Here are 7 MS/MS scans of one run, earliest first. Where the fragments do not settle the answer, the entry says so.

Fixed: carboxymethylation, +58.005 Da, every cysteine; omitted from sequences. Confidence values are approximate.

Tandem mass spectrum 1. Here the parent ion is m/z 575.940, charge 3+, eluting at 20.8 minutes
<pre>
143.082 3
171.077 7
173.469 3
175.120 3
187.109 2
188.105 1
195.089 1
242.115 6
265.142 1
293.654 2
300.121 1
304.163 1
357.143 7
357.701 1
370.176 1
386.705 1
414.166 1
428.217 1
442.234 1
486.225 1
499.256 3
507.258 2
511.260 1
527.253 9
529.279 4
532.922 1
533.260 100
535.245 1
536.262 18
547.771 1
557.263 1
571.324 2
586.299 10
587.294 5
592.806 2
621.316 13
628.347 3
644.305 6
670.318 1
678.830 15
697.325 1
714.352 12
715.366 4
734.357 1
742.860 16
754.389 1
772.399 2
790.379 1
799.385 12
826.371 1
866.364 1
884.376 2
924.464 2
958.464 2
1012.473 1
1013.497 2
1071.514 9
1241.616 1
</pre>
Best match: DGETGAASLP(ox)GPAGPAGER - 0.40
Observed mass: 1724.798 Da
Annotated peaks:
m/z 586.299: y6
m/z 529.279: y5
m/z 175.120: y1
m/z 293.654: y6++
m/z 924.464: y10
m/z 511.260: y5-H2O
m/z 265.142: y5++
m/z 304.163: y2
m/z 754.389: y8

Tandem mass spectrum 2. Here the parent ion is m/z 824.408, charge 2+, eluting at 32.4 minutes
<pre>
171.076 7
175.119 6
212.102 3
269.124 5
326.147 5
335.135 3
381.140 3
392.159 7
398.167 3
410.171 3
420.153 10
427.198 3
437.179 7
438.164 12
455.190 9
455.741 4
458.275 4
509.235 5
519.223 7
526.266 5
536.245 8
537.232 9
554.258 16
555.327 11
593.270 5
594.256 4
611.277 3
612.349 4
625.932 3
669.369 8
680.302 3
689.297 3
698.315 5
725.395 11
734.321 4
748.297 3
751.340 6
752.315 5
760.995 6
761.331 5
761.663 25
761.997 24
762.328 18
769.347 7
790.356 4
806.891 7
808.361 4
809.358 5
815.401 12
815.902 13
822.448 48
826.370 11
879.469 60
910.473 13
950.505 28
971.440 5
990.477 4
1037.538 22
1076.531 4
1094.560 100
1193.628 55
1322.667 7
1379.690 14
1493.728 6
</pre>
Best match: GPNGEVGSAGPP(ox)GPP(ox)GLR - 0.75
Observed mass: 1646.801 Da
Annotated peaks:
m/z 1094.560: y12
m/z 879.469: y9
m/z 1193.628: y13
m/z 822.448: y8
m/z 950.505: y10
m/z 1037.538: y11
m/z 554.258: b6
m/z 1379.690: y15
m/z 815.902: p-NH3++
m/z 438.164: b5-NH3
m/z 815.401: p-H2O++
m/z 555.327: y5
m/z 826.370: b10
m/z 725.395: y7
m/z 537.232: b6-NH3
m/z 455.190: b5
m/z 536.245: b6-H2O
m/z 769.347: b9
m/z 171.076: int(P(ox)G)
m/z 437.179: b5-H2O
m/z 1322.667: y14
m/z 751.340: b9-H2O
m/z 175.119: y1
m/z 1493.728: y16
m/z 526.266: a6
m/z 269.124: b3
m/z 698.315: b8
m/z 752.315: b9-NH3
m/z 326.147: b4
m/z 593.270: b7-H2O
m/z 612.349: y6
m/z 594.256: b7-NH3
m/z 808.361: b10-H2O
m/z 458.275: y4
m/z 611.277: b7
m/z 212.102: int(PN)
m/z 680.302: b8-H2O
m/z 398.167: int(PNGE)

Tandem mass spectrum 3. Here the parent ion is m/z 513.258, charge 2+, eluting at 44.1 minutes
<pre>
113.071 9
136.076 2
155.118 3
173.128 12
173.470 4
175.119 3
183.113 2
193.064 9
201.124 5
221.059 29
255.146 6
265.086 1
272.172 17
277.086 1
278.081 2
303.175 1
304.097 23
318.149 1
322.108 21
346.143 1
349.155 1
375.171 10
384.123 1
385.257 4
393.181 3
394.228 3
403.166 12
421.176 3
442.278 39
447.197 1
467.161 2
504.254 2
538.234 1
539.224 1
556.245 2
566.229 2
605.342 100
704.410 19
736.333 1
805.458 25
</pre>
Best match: GM(diox)TVYGLPR - 0.85
Molecular formula: C44H72N12O14S
Backbone bonds with an ion: 7 of 8
Observed mass: 1024.501 Da
Annotated peaks:
m/z 605.342: y5
m/z 442.278: y4
m/z 221.059: b2
m/z 805.458: y7
m/z 304.097: b3-H2O
m/z 322.108: b3
m/z 704.410: y6
m/z 272.172: y2
m/z 403.166: b4-H2O
m/z 173.128: int(TV-CO)
m/z 193.064: a2
m/z 255.146: y2-NH3
m/z 201.124: int(TV)
m/z 385.257: y3
m/z 421.176: b4
m/z 393.181: a4
m/z 175.119: y1
m/z 394.228: y7-H2O++
m/z 504.254: p-H2O++
m/z 183.113: int(TV-H2O)
m/z 566.229: b5-H2O
m/z 136.076: immonium Y
m/z 303.175: y5++
m/z 736.333: b7-H2O
m/z 265.086: int(M(diox)T)

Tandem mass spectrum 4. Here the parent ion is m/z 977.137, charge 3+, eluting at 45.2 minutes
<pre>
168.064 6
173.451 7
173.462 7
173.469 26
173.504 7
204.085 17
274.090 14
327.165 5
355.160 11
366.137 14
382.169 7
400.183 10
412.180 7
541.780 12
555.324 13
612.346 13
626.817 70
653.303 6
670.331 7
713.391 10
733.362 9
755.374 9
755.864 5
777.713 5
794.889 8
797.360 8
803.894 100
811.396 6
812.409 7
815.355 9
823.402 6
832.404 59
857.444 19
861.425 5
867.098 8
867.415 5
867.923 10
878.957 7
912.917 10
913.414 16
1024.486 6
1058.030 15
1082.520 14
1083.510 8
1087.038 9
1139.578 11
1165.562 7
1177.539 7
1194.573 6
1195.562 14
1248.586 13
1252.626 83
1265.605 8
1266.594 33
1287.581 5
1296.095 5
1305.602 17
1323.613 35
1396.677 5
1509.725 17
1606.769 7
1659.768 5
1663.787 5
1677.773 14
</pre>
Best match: GPTGSP(ox)GTSGPP(ox)GLAGPP(ox)GSP(ox)GPQGSTGPP(ox)GIR - 0.35
Observed mass: 2928.389 Da
Annotated peaks:
m/z 803.894: y17++
m/z 1252.626: y13
m/z 626.817: y13++
m/z 832.404: y18++
m/z 1323.613: b16
m/z 1266.594: b15
m/z 857.444: y9
m/z 1305.602: b16-H2O
m/z 1509.725: y16
m/z 1058.030: y23++
m/z 1195.562: b14
m/z 1677.773: b20
m/z 612.346: y6
m/z 1248.586: b15-H2O
m/z 555.324: y5
m/z 541.780: y11++
m/z 1139.578: y12
m/z 355.160: int(SGPP(ox))
m/z 713.391: y7
m/z 400.183: b5
m/z 867.923: y19++
m/z 815.355: b10
m/z 755.374: y16++
m/z 794.889: y17-H2O++
m/z 1265.605: y28++
m/z 1177.539: b14-H2O
m/z 670.331: y14++
m/z 1606.769: y17
m/z 382.169: b5-H2O
m/z 823.402: y18-H2O++
m/z 1396.677: y15
m/z 1659.768: b20-H2O
m/z 1663.787: y18

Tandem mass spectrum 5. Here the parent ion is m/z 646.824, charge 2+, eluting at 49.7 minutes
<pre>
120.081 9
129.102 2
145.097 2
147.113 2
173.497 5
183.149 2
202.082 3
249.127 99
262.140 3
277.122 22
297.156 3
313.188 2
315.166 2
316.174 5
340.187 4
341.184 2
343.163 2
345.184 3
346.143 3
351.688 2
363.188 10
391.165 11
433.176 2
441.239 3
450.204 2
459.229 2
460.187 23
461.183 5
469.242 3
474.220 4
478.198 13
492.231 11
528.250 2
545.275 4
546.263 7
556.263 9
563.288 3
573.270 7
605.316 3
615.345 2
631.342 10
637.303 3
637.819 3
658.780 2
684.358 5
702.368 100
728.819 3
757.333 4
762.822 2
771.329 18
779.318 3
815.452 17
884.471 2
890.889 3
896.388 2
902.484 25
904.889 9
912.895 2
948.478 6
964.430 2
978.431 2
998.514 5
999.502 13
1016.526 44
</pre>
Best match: M(diox)INSLPIETDK - 0.85
Molecular formula: C54H93N13O21S
Backbone bonds with an ion: 9 of 10
Observed mass: 1291.633 Da
Annotated peaks:
m/z 702.368: y6
m/z 249.127: a2
m/z 1016.526: y9
m/z 902.484: y8
m/z 460.187: b4-H2O
m/z 277.122: b2
m/z 815.452: y7
m/z 478.198: b4
m/z 999.502: y9-NH3
m/z 391.165: b3
m/z 492.231: y4
m/z 363.188: y3
m/z 556.263: int(PIETD)
m/z 573.270: b5-H2O
m/z 684.358: y6-H2O
m/z 998.514: y9-H2O
m/z 340.187: int(PIE)
m/z 474.220: y4-H2O
m/z 297.156: int(INS-H2O)
m/z 262.140: y2
m/z 637.819: p-H2O++
m/z 202.082: int(NS)
m/z 605.316: y5
m/z 315.166: int(INS)
m/z 147.113: y1
m/z 450.204: a4
m/z 129.102: y1-H2O
m/z 351.688: y6++
m/z 884.471: y8-H2O

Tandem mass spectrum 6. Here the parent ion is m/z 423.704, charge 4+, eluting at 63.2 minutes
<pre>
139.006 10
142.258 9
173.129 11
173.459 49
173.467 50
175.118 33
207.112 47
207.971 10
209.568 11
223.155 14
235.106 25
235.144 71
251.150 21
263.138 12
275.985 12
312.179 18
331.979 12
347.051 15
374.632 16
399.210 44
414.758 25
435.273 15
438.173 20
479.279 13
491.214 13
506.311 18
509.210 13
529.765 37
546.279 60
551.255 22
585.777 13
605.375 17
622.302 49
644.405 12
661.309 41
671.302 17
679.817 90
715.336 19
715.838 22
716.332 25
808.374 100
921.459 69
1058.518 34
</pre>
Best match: VYAN(deam)GQHLFDFSHR - 0.90
Molecular formula: C77H106N22O22
Backbone bonds with an ion: 11 of 13
Observed mass: 1690.787 Da
Annotated peaks:
m/z 808.374: y6
m/z 679.817: y11++
m/z 235.144: a2
m/z 921.459: y7
m/z 546.279: y4
m/z 622.302: y10++
m/z 207.112: int(YA-CO)
m/z 399.210: y3
m/z 661.309: y5
m/z 529.765: y8++
m/z 1058.518: y8
m/z 175.118: y1
m/z 235.106: int(YA)
m/z 715.838: y12++ 13C
m/z 251.150: int(HL)
m/z 438.173: int(N(deam)GQH)
m/z 715.336: y12++
m/z 312.179: y2
m/z 671.302: y11-NH3++
m/z 223.155: int(HL-CO)
m/z 263.138: b2

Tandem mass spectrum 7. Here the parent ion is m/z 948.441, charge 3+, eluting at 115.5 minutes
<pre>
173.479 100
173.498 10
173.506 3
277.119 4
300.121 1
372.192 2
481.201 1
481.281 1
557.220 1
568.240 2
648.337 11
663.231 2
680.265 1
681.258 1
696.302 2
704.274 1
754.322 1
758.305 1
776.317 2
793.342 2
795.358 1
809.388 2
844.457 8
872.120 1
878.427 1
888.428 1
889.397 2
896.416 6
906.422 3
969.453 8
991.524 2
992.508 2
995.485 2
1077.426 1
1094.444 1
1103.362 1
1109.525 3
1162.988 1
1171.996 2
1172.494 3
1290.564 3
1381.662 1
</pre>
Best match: SSEM(diox)NVLIPTEGGDFNEFPVPEQFK - 0.35
Observed mass: 2842.301 Da
Annotated peaks:
m/z 648.337: y5
m/z 969.453: y17++
m/z 844.457: y7
m/z 906.422: b8
m/z 889.397: b8-NH3
m/z 991.524: y8
m/z 776.317: b7-NH3
m/z 793.342: b7
m/z 663.231: b6-NH3
m/z 680.265: b6
m/z 557.220: int(PTEGGD)
m/z 1381.662: y11
m/z 878.427: a8
m/z 888.428: b8-H2O

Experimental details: The material is from Sus scrofa. Cleaved with trypsin. MS used: Orbitrap Fusion.